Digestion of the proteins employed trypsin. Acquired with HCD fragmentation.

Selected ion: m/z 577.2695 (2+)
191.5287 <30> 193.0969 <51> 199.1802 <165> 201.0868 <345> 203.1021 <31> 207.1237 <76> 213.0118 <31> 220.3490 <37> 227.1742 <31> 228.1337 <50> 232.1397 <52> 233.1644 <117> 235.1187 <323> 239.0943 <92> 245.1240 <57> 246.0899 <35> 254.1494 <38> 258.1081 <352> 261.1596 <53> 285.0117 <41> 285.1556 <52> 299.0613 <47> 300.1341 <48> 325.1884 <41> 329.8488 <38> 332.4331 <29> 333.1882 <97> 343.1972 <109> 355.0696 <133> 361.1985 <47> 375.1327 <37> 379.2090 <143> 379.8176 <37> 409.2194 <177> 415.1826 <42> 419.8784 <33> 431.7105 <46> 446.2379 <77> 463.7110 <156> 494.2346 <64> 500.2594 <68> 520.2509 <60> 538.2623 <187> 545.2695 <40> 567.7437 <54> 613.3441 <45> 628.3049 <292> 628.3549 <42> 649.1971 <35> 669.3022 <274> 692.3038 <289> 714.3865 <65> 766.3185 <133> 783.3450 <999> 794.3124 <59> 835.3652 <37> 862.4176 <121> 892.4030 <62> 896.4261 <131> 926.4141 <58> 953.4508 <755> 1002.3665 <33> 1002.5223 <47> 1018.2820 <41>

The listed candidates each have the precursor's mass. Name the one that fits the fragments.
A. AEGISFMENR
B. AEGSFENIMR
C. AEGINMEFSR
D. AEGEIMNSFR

C, namely AEGINMEFSR. b and y ions with a match: 5 for A, 4 for B, 8 for C and 5 for D.

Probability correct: 99%
Interpreted peaks:
| m/z | ion |
|---|---|
| 409.2194 | y3 |
| 538.2623 | y4 |
| 669.3022 | y5 |
| 783.3450 | y6 |
| 896.4261 | y7 |
| 953.4508 | y8 |
| 201.0868 | b2 |
| 258.1081 | b3 |
| 245.1240 | y2-NH3 |
| 520.2509 | y4-H2O |
| 766.3185 | y6-NH3 |
| 228.1337 | int IN |
| 246.0899 | int NM |
| 285.1556 | int GIN |
| 375.1327 | int NME |